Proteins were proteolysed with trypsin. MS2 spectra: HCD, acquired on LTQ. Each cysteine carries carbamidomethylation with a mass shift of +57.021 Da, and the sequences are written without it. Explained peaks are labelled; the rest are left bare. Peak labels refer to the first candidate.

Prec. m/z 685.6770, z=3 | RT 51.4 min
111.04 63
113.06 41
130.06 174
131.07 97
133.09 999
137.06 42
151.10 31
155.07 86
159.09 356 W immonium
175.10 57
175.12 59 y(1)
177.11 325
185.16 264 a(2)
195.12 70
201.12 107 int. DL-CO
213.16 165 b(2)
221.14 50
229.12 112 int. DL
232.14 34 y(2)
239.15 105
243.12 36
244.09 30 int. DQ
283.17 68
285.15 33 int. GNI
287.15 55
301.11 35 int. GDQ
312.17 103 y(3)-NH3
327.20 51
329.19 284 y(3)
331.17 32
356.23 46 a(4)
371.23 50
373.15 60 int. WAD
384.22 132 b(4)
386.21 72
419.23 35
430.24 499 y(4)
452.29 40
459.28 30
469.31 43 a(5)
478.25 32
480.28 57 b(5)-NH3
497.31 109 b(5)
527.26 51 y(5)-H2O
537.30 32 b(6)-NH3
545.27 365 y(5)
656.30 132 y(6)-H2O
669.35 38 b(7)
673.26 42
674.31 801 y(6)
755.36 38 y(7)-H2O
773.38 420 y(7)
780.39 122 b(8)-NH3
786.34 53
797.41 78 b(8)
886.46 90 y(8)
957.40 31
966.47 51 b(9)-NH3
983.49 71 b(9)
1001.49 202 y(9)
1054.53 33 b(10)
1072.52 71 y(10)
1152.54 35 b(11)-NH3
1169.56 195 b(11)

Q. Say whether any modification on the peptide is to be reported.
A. The answer is no.

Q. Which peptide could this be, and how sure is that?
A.
#1 IVGNIGDQWADLVEDTPGR: almost certain

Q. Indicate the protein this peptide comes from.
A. Vegetative storage protein 2 (VSP2, O82122), residues 234 to 252; number of other genes with the same peptide: 8.

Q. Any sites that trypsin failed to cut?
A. None present.

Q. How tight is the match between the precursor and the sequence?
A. Error +1.1 ppm vs. calculated m/z 685.6762.

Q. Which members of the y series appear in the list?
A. y1, y2, y3, y4, y5, y6, y7, y8, y9 and y10.